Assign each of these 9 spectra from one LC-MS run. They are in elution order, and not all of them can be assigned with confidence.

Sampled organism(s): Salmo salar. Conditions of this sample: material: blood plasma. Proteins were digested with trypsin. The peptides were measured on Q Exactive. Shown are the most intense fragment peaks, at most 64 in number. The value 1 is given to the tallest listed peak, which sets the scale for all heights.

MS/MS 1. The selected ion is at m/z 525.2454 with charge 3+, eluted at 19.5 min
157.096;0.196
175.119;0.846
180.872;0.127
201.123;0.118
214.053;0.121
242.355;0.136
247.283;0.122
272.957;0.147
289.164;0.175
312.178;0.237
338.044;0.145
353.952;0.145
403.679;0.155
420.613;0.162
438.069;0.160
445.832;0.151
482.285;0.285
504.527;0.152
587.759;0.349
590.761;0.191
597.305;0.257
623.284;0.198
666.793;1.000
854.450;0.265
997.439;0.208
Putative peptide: AGLSAC[+57.0215]C[+57.0215]KEDAVHR
Conf.: 0.99
Marked peaks: 175.119 is y1, 312.178 is y2, 482.285 is y4, 597.305 is y5, 854.450 is y7, 587.759 is y9++, 623.284 is y10++, 666.793 is y11++, 201.123 is int. LS

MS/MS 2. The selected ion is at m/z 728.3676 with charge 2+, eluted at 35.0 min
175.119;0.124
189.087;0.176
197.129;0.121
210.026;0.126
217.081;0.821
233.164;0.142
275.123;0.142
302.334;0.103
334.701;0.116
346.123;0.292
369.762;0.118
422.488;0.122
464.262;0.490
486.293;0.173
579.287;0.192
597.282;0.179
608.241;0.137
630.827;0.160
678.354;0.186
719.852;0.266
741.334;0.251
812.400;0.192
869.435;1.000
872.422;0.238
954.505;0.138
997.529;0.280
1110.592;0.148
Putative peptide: SEELKGSLEQSVK and a sodium ion in place of a proton (+21.982 Da), position not fixed by the fragments
Conf.: 0.40
Not ruled out: none of these 0.60
Marked peaks: 812.400 is y7, 869.435 is y8, 997.529 is y9, 1110.592 is y10, 217.081 is b2, 346.123 is b3, 189.087 is a2, 719.852 is prec-NH3++

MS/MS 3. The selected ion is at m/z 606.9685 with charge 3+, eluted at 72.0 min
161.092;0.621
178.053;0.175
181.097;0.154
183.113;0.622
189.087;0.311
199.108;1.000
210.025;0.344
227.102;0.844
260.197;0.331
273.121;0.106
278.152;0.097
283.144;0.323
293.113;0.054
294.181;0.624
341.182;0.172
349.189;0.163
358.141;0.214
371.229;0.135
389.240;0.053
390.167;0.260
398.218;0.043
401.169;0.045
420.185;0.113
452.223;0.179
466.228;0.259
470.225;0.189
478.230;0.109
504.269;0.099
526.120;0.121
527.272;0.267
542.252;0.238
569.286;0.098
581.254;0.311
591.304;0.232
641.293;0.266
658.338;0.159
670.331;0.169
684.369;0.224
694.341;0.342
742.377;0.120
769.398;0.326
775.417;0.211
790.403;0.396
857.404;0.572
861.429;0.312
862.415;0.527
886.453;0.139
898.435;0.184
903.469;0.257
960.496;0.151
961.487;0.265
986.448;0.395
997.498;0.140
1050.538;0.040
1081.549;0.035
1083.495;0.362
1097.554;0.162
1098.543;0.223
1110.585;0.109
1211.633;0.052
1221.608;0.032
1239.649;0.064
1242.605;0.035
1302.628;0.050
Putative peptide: TSTGNFLHVGVDSN[+0.9840]ELK
Conf.: 0.99
Marked peaks: 260.197 is y2, 389.240 is y3, 504.269 is y4, 591.304 is y5, 862.415 is y8, 961.487 is y9, 1098.543 is y10, 1211.633 is y11, 189.087 is b2, 371.229 is y3-H2O, 161.092 is a2

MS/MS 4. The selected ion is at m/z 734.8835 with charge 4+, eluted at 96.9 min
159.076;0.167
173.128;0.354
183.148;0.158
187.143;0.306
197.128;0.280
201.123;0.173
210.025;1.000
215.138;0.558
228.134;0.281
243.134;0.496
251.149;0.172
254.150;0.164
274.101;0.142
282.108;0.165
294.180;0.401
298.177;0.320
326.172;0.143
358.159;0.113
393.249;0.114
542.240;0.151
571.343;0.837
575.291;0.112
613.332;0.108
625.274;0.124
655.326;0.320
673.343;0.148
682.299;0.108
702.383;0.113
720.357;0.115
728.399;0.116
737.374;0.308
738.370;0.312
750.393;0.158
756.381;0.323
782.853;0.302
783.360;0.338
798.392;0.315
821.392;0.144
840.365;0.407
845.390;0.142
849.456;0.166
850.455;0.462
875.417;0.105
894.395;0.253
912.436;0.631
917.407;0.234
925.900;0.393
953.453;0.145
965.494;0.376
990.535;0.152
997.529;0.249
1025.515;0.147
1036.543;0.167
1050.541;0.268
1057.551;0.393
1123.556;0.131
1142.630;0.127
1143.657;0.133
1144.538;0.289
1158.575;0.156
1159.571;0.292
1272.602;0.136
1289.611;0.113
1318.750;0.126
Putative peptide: SADMQHLGILGPM[+15.9949]IHADIGDKVNIVFK via the M+1 peak
Conf.: 0.80
Not ruled out: SADMQHLGILGP[+15.9949]MIHADIGDKVNIVFK via the M+1 peak 0.05
Localization is not certain.
Marked peaks for the first candidate: 294.180 is y2, 393.249 is y3, 197.128 is y3++, 1318.750 is y12, 728.399 is y13++, 159.076 is b2, 274.101 is b3, 840.365 is b8, 953.453 is b9, 1123.556 is b11, 1158.575 is b22++, 849.456 is y15-H2O++

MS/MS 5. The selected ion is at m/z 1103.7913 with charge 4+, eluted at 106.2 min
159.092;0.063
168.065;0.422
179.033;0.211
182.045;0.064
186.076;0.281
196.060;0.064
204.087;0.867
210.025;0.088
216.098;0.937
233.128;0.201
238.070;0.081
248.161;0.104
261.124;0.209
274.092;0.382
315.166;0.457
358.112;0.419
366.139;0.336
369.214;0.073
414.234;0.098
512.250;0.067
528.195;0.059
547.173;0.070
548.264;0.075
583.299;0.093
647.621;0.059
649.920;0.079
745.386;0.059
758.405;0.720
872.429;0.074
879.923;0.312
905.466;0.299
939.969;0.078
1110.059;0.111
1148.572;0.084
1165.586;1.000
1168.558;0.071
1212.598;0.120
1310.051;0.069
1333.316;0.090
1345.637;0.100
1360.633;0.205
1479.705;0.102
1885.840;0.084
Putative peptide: TNVVNC[+57.0215]SPLFSGVKYC[+57.0215]TTVRYNLAGDNAAAPYFPLNGETK via the M+3 peak
Conf.: 0.50
Not ruled out: none of these 0.50
Marked peaks: 248.161 is y2, 548.264 is y5, 758.405 is y7, 905.466 is y8, 1165.586 is y10, 583.299 is y10++, 216.098 is b2, 315.166 is b3, 414.234 is b4, 1148.572 is y10-NH3, 233.128 is int. PY-CO, 261.124 is int. PY

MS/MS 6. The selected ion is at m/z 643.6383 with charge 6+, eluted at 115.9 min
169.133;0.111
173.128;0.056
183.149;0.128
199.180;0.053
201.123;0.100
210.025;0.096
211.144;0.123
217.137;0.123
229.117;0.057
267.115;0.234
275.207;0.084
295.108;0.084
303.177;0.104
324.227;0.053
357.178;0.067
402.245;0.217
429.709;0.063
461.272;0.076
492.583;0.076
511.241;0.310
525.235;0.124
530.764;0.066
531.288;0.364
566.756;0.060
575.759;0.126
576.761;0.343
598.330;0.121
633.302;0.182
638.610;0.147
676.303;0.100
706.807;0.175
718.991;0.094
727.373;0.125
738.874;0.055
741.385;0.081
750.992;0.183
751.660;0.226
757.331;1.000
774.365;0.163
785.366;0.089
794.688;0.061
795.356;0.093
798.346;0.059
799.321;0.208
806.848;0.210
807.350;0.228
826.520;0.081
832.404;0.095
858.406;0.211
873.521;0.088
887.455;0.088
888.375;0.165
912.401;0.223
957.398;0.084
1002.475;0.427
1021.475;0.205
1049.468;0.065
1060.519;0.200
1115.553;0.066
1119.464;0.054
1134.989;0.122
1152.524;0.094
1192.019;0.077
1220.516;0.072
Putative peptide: C[+39.9949]LRPC[+57.0215]EIHTFDAEYHLQDLPLIMYMEHGEKK
Conf.: 0.70
Not ruled out: none of these 0.30
Marked peaks: 275.207 is y2, 461.272 is y4, 598.330 is y5, 727.373 is y6, 858.406 is y7, 429.709 is y7++, 1021.475 is y8, 511.241 is y8++, 1152.524 is y9, 576.761 is y9++, 633.302 is y10++, 492.583 is y12+++, 799.321 is b6, 912.401 is b7, 1049.468 is b8, 525.235 is b8++, 575.759 is b9++, 706.807 is b11++, 806.848 is b13++, 888.375 is b14++, 1134.989 is b18++, 794.688 is b19+++, 566.756 is b9-H2O++, 324.227 is int. LPL, 357.178 is int. LQD, 807.350 is b13++ 13C

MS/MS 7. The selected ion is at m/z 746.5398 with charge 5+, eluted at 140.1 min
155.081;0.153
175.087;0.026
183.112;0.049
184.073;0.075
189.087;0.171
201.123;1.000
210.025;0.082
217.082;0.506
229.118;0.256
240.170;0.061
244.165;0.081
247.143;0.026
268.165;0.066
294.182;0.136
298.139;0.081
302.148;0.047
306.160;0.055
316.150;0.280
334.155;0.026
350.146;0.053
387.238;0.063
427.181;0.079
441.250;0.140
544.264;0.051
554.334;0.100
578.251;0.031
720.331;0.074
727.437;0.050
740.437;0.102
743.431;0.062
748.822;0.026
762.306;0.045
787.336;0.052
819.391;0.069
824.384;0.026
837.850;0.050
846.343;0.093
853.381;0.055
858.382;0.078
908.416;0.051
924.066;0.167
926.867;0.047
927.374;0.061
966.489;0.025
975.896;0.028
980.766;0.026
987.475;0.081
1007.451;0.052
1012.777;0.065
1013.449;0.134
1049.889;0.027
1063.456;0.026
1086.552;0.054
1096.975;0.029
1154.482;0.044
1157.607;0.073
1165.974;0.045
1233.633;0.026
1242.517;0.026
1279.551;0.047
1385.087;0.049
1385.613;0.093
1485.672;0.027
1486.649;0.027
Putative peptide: not identified

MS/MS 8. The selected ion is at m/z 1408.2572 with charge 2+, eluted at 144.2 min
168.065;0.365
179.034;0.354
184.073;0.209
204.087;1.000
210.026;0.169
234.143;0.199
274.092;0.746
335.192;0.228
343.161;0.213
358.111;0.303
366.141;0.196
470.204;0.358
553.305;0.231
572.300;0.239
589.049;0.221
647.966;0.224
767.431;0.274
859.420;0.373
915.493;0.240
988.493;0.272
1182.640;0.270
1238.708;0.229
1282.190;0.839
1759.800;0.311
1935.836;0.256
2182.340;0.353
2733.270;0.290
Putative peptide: SALNDMKVENANALTITLFTLAFTSK via the M+2 peak
Conf.: 0.55
Not ruled out: none of these 0.45
Marked peaks: 234.143 is y2, 335.192 is y3, 553.305 is y5, 767.431 is y7, 859.420 is b8, 988.493 is b9

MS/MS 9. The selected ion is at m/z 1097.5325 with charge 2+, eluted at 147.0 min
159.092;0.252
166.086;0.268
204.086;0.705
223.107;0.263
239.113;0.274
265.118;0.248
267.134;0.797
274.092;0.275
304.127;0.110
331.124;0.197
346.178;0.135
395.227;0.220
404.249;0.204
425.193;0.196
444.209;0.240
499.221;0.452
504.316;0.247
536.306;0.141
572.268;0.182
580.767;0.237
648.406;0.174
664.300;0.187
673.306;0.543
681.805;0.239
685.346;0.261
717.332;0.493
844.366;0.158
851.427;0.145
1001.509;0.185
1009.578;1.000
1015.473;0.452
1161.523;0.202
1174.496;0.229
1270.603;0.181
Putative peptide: AAVSDQLDNTYTTALLSYTF
Conf.: 0.90
Marked peaks: 166.086 is y1, 267.134 is y2, 444.209 is b5, 572.268 is b6, 685.346 is b7, 1015.473 is b10, 499.221 is y4-H2O, 331.124 is int. SDQ